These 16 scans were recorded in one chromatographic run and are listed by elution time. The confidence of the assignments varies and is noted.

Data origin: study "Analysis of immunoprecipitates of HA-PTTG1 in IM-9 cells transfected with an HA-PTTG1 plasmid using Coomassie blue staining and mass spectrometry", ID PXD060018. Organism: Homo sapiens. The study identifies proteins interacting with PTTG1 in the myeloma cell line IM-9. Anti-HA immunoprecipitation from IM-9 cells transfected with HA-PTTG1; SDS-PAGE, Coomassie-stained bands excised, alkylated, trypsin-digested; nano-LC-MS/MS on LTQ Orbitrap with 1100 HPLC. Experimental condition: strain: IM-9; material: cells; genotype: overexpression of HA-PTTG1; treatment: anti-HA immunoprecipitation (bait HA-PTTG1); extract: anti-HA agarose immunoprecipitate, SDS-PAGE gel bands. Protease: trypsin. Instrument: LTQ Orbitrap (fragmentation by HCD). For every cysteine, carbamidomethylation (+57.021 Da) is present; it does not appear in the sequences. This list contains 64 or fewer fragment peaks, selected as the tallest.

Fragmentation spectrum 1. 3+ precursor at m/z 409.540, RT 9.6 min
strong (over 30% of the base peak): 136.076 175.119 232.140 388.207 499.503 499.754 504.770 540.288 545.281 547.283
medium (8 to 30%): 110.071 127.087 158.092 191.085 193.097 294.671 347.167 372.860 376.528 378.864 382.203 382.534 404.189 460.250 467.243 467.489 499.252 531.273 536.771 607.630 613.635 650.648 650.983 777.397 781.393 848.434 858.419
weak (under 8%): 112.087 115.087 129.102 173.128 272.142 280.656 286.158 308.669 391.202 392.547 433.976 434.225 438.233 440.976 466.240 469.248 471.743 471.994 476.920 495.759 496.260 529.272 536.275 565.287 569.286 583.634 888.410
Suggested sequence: M[Oxidation]AARPHSIDGR (99%)
Source protein: Heterogeneous nuclear ribonucleoproteins A2/B1 (HNRNPA2B1, P22626)
Location: 79-89
Order taken from the database: none
Matched peaks: 110.071 imm H, 112.087 imm R-NH3, 158.092 y1-NH3, 175.119 y1, 191.085 a2, 232.140 y2, 272.142 b5 2+, 347.167 y3, 388.207 precursor-CH4SO 3+, 391.202 y7 2+, 460.250 y4, 469.248 y8 2+, 496.260 y9-NH3 2+, 504.770 y9 2+, 529.272 y5-H2O, 540.288 y10 2+, 547.283 y5, 781.393 y7

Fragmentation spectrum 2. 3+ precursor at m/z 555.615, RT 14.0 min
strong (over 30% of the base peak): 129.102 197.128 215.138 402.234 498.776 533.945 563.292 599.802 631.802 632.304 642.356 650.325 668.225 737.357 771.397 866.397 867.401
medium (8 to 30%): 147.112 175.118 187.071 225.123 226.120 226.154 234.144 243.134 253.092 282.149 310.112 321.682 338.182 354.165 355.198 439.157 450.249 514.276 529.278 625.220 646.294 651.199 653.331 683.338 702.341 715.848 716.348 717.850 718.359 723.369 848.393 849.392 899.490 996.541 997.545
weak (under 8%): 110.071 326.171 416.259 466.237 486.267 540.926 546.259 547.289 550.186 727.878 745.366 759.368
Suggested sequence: M[Oxidation]SKSESPKEPEQLR at M+3 (99%)
Order taken from the database: M1-K3, S4-S6, P10-E11, Q12-L13
Matched peaks: 175.118 y1, 321.682 y5 2+, 355.198 int(PKE), 416.259 y3, 450.249 y7 2+, 498.776 y8 2+, 642.356 y5, 650.325 y11 2+, 771.397 y6, 899.490 y7, 996.541 y8, 997.545 y8 M+1

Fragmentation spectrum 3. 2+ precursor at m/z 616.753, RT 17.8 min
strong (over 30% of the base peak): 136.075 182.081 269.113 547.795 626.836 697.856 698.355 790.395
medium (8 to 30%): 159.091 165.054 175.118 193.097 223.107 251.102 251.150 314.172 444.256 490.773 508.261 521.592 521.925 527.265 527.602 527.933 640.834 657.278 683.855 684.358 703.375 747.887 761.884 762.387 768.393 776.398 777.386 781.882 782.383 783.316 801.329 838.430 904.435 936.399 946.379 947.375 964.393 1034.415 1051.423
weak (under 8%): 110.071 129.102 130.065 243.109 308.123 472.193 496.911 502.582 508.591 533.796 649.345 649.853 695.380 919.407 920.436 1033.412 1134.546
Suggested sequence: GYNHGQGSYSY (99%)
Source protein: Interleukin enhancer-binding factor 3 (ILF3, Q12906)
Location: 776-786
Order taken from the database: G1-H4, G5-Q6, G7-S8
Matched peaks: 110.071 imm H, 136.075 imm Y, 182.081 y1, 193.097 a2, 243.109 int(GQG), 251.102 y2-H2O, 269.113 y2, 308.123 int(GSY), 472.193 b4, 657.278 b6, 783.316 b8-H2O, 801.329 b8, 936.399 a9, 946.379 b9-H2O, 947.375 b9-NH3, 964.393 b9, 1033.412 b10-H2O, 1034.415 b10-H2O M+1, 1051.423 b10

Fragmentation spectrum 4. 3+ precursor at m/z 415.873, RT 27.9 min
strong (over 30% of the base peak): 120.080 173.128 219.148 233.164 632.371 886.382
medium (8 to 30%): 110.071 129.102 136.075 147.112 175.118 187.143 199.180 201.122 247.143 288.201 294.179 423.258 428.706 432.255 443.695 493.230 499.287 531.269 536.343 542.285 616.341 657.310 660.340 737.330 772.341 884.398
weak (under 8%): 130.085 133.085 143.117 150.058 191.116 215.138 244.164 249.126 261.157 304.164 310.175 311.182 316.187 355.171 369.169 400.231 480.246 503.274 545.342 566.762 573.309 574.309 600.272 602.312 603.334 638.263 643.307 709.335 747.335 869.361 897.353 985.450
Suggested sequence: IFVNDDRHVM (99%)
Source protein: Interleukin enhancer-binding factor 3 (ILF3, Q12906)
Location: 6-15
Order taken from the database: R7-H8
Matched peaks: 110.071 imm H, 120.080 imm F, 150.058 y1, 233.164 a2, 249.126 y2, 261.157 b2, 443.695 y7 2+, 493.230 y8 2+, 542.285 y4, 566.762 y9 2+, 657.310 y5, 772.341 y6, 869.361 y7-NH3, 886.382 y7, 985.450 y8

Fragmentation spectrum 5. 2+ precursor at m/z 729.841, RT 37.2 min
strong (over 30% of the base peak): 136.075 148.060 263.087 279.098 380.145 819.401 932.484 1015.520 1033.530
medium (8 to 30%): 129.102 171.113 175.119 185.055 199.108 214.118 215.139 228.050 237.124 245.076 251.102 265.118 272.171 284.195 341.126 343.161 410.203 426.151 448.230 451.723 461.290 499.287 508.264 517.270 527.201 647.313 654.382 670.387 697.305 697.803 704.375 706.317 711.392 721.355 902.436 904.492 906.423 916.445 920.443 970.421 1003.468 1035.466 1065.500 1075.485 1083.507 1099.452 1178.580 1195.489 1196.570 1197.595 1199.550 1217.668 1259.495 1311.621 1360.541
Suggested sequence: IPIHNEDITYDE (99%)
Source protein: Protein TFG (TFG, Q92734)
Location: 24-35
Order taken from the database: I1-H4, N5-E6
Matched peaks: 136.075 imm Y, 148.060 y1, 215.139 int(IT), 237.124 int(TY-CO), 245.076 y2-H2O, 251.102 int(YD-CO), 263.087 y2, 265.118 int(TY), 279.098 int(YD), 380.145 int(TYD), 410.203 b7 2+, 426.151 y3, 461.290 b4, 508.264 b9-H2O 2+, 517.270 b9 2+, 527.201 y4, 647.313 b11-H2O 2+, 704.375 b6, 706.317 int(PIHNED), 819.401 b7, 904.492 a8, 932.484 b8, 1015.520 b9-H2O, 1033.530 b9, 1178.580 b10-H2O, 1311.621 b11

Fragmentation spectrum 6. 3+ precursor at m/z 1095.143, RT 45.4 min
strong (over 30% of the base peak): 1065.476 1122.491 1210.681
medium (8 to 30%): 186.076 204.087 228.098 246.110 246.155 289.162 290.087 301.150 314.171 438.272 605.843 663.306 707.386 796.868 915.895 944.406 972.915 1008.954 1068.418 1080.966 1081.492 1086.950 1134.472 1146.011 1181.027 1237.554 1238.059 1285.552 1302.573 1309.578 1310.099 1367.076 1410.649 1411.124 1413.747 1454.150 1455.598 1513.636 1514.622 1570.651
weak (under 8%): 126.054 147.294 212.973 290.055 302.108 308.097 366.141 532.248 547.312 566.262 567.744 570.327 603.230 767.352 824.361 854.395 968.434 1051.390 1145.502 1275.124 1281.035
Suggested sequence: SSAMSSDGSLAENGVMAEEKPAPQMN[Deamidated]GSTGDAR (85%) or something else (15%)
Source protein: Constitutive coactivator of PPAR-gamma-like protein 1 (FAM120A, Q9NZB2)
Location: 1040-1072
Order taken from the database: S1-A3, S6-D7, G8-S9, N13-K20, P21-A22, P23-N26, G27-D31, A32-R33
Matched peaks: 228.098 b3-H2O, 246.110 b3, 246.155 y2, 314.171 int(LAE), 567.744 y11 2+, 663.306 y7, 1080.966 y21 2+, 1134.472 y11, 1145.502 y22 2+, 1146.011 y22 2+ M+1, 1181.027 y23 2+, 1237.554 y24 2+, 1238.059 y24 2+ M+1, 1285.552 y13-NH3, 1302.573 y13, 1309.578 y26 2+, 1410.649 y28 2+, 1454.150 y29 2+

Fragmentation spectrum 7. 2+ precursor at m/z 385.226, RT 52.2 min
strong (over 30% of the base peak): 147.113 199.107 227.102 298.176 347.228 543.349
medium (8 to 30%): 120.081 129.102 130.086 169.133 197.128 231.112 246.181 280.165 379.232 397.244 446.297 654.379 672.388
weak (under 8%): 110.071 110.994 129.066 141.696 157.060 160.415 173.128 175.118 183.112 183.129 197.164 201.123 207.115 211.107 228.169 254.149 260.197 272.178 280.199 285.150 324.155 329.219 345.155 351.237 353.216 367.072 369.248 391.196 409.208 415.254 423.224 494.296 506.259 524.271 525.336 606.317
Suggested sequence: PEPVTVK (99%)
Order taken from the database: none
Matched peaks: 129.102 y1-H2O, 130.086 y1-NH3, 147.113 y1, 169.133 int(PV-CO), 173.128 int(VT-CO), 183.112 int(VT-H2O), 197.128 int(PV), 199.107 a2, 201.123 int(VT), 227.102 b2, 228.169 y2-H2O, 246.181 y2, 272.178 y5 2+, 280.165 int(PVT-H2O), 298.176 int(PVT), 324.155 b3, 329.219 y3-H2O, 347.228 y3, 397.244 int(PVTV), 423.224 b4, 446.297 y4, 506.259 b5-H2O, 524.271 b5, 525.336 y5-H2O, 543.349 y5, 654.379 y6-H2O, 672.388 y6

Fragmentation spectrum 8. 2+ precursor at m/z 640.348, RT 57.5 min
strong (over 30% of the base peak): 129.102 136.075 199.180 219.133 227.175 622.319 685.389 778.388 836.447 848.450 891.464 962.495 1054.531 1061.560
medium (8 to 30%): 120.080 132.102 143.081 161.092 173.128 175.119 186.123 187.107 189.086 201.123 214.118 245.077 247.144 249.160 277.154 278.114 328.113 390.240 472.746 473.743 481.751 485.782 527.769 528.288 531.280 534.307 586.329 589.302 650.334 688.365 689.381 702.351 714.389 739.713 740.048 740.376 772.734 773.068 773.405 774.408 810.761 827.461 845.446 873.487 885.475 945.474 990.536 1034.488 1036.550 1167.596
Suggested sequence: STGKPTLYNVSL (99%)
Source protein: Immunoglobulin mu heavy chain (P0DOX6)
Location: 555-566
Order taken from the database: S1-T2, G3-L7
Matched peaks: 132.102 y1, 136.075 imm Y, 161.092 a2, 189.086 b2, 201.123 y2-H2O, 219.133 y2, 472.746 b9-H2O 2+, 481.751 b9 2+, 531.280 b10 2+, 685.389 b7, 688.365 int(PTLYNV), 848.450 b8, 945.474 b9-NH3, 962.495 b9, 1061.560 b10

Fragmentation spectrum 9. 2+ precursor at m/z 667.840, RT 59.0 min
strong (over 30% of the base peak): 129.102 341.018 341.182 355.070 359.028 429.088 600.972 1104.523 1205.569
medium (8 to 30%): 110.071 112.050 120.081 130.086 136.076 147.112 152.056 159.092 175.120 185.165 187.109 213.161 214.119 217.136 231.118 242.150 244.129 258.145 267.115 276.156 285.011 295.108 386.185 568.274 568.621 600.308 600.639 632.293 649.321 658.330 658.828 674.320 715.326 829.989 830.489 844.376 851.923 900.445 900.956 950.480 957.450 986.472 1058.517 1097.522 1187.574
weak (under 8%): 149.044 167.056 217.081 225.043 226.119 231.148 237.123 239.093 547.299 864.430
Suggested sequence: KTFLEFYEEK at M+1 (99%)
Source protein: mRNA cap guanine-N(7) methyltransferase (RNMT, O43148)
Location: 393-402
Order taken from the database: F6-E8
Matched peaks: 120.081 imm F, 129.102 y1-H2O, 130.086 y1-NH3, 136.076 imm Y, 147.112 y1, 258.145 y2-H2O, 276.156 y2, 658.330 precursor-H2O 2+, 658.828 precursor-NH3 2+, 715.326 y5, 844.376 y6, 957.450 y7, 1058.517 b8, 1104.523 y8, 1187.574 b9, 1205.569 y9

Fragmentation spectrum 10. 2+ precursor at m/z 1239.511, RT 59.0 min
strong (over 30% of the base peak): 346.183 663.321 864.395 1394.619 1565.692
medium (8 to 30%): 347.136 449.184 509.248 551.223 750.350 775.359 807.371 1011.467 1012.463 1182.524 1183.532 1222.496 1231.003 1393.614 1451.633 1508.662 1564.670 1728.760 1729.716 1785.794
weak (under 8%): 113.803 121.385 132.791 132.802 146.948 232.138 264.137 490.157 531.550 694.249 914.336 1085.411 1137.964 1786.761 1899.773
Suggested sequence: GFGDGYN[Ammonia-loss]GYGGGPGGGNFGGSPGYGGGR (35%) or something else (65%)
Matched peaks: 232.138 y2, 346.183 y4, 509.248 y5, 663.321 y7, 694.249 b7, 750.350 y8, 807.371 y9, 864.395 y10, 914.336 b9, 1011.467 y11, 1012.463 y11 M+1, 1085.411 b12, 1182.524 y13, 1183.532 y13 M+1, 1231.003 precursor-NH3 2+, 1393.614 y16, 1564.670 y19

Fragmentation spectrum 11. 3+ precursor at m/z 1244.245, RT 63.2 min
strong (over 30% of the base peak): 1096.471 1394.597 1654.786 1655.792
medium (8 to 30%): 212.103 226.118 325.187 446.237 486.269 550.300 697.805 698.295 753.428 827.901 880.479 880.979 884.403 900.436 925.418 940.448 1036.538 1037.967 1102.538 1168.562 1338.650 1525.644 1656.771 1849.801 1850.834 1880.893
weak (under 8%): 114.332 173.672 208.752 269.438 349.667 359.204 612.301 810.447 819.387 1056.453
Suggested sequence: VRTEPGIGPEGNMSTGAPQPNLMPSNPDSGMYSPSR at M+2 (90%)
Source protein: AT-rich interactive domain-containing protein 1A (ARID1A, O14497)
Location: 1288-1323
Order taken from the database: V1-E4, P5-I7, P9-E10, G11-M13, S14-A17, P18-Q19, P20-L22, P24-N26, P27-D28, S29-Y32, P34-R36
Matched peaks: 212.103 int(PN), 226.118 int(PQ), 325.187 int(PNL), 359.204 y3, 446.237 y4, 486.269 b4, 550.300 int(PQPNL), 697.805 y13 2+, 753.428 b7, 810.447 b8, 819.387 b17-NH3 2+, 827.901 b17 2+, 884.403 y8, 925.418 y17 2+, 940.448 b19 2+, 1036.538 b10, 1037.967 y19 2+, 1096.471 y10, 1102.538 b22 2+, 1338.650 b13, 1394.597 y13, 1525.644 y14, 1654.786 b17, 1655.792 b17 M+1, 1849.801 y17

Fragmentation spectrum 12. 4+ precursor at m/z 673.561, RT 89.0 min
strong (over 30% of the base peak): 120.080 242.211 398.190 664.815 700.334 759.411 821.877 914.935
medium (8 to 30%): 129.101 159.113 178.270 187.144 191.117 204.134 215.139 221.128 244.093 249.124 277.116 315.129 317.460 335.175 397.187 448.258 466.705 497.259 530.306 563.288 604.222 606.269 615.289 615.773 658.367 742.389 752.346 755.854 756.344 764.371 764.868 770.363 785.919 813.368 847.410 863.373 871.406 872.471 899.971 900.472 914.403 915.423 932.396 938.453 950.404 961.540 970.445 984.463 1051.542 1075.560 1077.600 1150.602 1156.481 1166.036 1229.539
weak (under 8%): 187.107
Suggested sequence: ITFEDEQSVDQAVNMHFHDIMGK (99%)
Source protein: DAZ-associated protein 1 (DAZAP1, Q96EP5)
Location: 159-181
Order taken from the database: I1-T2, F3-D5, E6-Q7, Q11-A12, N14-M15, G22-K23
Matched peaks: 120.080 imm F, 129.101 y1-H2O, 187.107 y2-NH3, 187.144 a2, 204.134 y2, 215.139 b2, 221.128 int(TF-CO), 244.093 int(DQ), 249.124 int(TF), 277.116 int(FE), 315.129 int(DQA), 335.175 y3, 448.258 y4, 563.288 y5, 606.269 b5, 615.289 y10 2+, 664.815 y11 2+, 700.334 y6, 755.854 y13-NH3 2+, 764.371 y13 2+, 764.868 y13 2+ M+1, 813.368 y14-NH3 2+, 821.877 y14 2+, 847.410 y7, 863.373 b7, 871.406 y15 2+, 914.403 b16-NH3 2+, 914.935 y16 2+, 932.396 b8-H2O, 950.404 b8, 970.445 y17-NH3 2+, 984.463 y8, 1229.539 y10

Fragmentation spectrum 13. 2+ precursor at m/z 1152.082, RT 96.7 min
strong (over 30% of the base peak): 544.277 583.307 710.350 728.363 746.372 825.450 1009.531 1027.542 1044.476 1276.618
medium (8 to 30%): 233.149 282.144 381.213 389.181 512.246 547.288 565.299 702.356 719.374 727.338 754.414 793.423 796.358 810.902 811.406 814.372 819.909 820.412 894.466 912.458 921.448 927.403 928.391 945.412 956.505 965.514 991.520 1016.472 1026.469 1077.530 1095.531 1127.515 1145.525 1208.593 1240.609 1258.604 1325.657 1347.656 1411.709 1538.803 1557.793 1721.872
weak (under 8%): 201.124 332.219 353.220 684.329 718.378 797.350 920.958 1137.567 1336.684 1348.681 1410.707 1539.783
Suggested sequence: TTPPSVYPLAPGSAAQTNSMVTL (90%)
Order taken from the database: T1-V6, P8-L9, P11-M20, T22-L23
Matched peaks: 201.124 int(VT), 233.149 y2, 282.144 b3-H2O, 332.219 y3, 381.213 int(PPSV), 512.246 int(PGSAAQ), 544.277 int(PPSVY), 565.299 b6-H2O, 583.307 b6, 718.378 a7, 728.363 b7-H2O, 746.372 b7, 956.505 b9, 1009.531 b10-H2O, 1027.542 b10, 1258.604 y13-H2O, 1276.618 y13, 1347.656 y14, 1539.783 y16-H2O, 1557.793 y16

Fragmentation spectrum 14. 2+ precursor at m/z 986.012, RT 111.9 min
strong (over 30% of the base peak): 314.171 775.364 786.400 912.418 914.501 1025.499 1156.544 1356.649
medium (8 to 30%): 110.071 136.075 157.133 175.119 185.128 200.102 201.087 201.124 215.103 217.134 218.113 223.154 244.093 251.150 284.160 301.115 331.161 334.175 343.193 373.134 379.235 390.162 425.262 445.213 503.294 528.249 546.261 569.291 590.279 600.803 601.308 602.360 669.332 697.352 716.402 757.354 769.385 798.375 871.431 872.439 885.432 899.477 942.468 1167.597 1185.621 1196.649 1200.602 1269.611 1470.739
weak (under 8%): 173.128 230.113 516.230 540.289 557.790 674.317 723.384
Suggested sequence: DVVMTQTPLSLPVSLGDQA (99%)
Order taken from the database: D1-V2, P8-S10, P12-V13, S14-L15, G16-D17, Q18-A19
Matched peaks: 200.102 y2-H2O, 201.087 y2-NH3, 215.103 b2, 218.113 y2, 284.160 int(PVS), 301.115 int(GDQ), 314.171 b3, 331.161 int(TQT), 373.134 y4-NH3, 390.162 y4, 445.213 b4, 528.249 b5-H2O, 546.261 b5, 569.291 int(PVSLGD), 590.279 y6, 674.317 b6, 757.354 b7-H2O, 775.364 b7, 786.400 y8, 899.477 y9, 1167.597 b11-H2O, 1185.621 b11, 1196.649 y12

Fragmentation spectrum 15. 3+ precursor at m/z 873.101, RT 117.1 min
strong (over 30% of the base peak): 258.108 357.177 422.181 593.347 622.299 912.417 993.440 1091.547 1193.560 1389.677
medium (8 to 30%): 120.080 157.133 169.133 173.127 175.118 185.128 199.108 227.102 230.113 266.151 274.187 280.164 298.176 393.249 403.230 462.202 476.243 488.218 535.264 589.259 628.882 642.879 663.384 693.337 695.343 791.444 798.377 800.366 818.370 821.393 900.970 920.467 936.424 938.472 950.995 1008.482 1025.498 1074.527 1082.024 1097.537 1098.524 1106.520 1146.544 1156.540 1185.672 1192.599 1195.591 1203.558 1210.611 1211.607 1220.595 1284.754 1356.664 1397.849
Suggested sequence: [Carbamyl]-DVVMTQTPLSLPVSLGDQASISCR (80%) or something else (20%)
Matched peaks: 175.118 y1, 199.108 int(TP), 230.113 a2, 258.108 b2, 280.164 int(PLS-H2O), 298.176 int(PLS), 357.177 b3, 422.181 y3, 462.202 int(MTQT), 488.218 b4, 535.264 y4, 589.259 b5, 622.299 y5, 693.337 y6, 695.343 y13 2+, 800.366 b7-H2O, 818.370 b7, 821.393 y7, 936.424 y8, 950.995 y18 2+, 993.440 y9, 1097.537 b10-H2O, 1098.524 b10-NH3, 1106.520 y10, 1193.560 y11, 1210.611 b11-H2O, 1211.607 b11-NH3, 1389.677 y13

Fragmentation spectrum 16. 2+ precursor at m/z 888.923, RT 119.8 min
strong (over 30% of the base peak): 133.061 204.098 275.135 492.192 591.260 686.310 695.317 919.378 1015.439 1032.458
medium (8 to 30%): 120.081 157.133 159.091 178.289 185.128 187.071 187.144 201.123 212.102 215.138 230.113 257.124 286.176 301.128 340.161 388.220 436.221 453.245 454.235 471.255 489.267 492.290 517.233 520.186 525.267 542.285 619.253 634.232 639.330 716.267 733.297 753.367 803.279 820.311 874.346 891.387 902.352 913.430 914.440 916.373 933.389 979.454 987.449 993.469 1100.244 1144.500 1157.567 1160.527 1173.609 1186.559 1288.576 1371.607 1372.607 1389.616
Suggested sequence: VCN[Ammonia-loss]YVNWIQQTIAAN (70%) or something else (30%)
Matched peaks: 133.061 y1, 157.133 int(IA-CO), 159.091 imm W, 185.128 int(IA), 187.071 y2-NH3, 187.144 int(TI-CO), 204.098 y2, 212.102 int(QT-H2O), 215.138 int(TI), 230.113 int(QT), 257.124 y3-H2O, 275.135 y3, 286.176 int(TIA), 301.128 int(NW), 388.220 y4, 471.255 y5-H2O, 489.267 y5, 492.192 a4, 520.186 b4, 591.260 a5, 619.253 b5, 716.267 b6-NH3, 733.297 b6, 891.387 a7, 902.352 b7-NH3, 919.378 b7, 1015.439 b8-NH3, 1032.458 b8, 1160.527 b9, 1288.576 b10, 1371.607 b11-H2O, 1372.607 b11-NH3, 1389.616 b11